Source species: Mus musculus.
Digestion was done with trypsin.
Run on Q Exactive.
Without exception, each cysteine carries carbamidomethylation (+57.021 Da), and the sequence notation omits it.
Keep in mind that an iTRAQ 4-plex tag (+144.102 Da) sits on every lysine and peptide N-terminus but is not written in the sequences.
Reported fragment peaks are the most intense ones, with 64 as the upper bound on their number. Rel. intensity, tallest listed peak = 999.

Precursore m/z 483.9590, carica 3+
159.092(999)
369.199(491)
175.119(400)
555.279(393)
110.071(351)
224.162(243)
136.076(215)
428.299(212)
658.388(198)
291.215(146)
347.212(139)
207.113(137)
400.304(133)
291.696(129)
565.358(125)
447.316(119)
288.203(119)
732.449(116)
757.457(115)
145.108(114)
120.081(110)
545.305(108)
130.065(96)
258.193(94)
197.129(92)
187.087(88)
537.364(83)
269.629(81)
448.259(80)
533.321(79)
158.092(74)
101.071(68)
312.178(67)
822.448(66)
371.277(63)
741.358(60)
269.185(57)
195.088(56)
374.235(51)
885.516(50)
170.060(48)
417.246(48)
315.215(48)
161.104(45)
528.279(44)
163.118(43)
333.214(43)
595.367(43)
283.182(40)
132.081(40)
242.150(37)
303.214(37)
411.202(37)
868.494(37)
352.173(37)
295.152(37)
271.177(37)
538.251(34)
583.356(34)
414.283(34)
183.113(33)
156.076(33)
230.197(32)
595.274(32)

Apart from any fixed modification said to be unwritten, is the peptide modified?
No modifications to list.

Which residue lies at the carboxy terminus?
R, arginine.

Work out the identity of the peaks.
y1 175.119, y2 288.203, y3 417.246, y4 545.305, y5 658.388, y6 757.457, y7 885.516, b1 258.193, b2 315.215, b3 428.299, b4 565.358, b4^2 283.182, b5^2 347.212, y1-17 158.092, y2-17 271.177, y4-17 528.279, y7-17 868.494, a1 230.197, a3 400.304, a4 537.364, imm Q 101.071, imm H 110.071, tag ion 145.108

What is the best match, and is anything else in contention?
{"LGLHQVLQELR": "99%"}

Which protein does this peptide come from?
Protein diaphanous homolog 1 (Diaph1, O08808), residues 332 to 342.

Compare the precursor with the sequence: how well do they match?
The deviation from the calculated m/z of 483.9601 is -2.3 ppm.

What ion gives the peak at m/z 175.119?
The identity of the m/z 175.119 peak is y1: the last residue (R), charge 1+.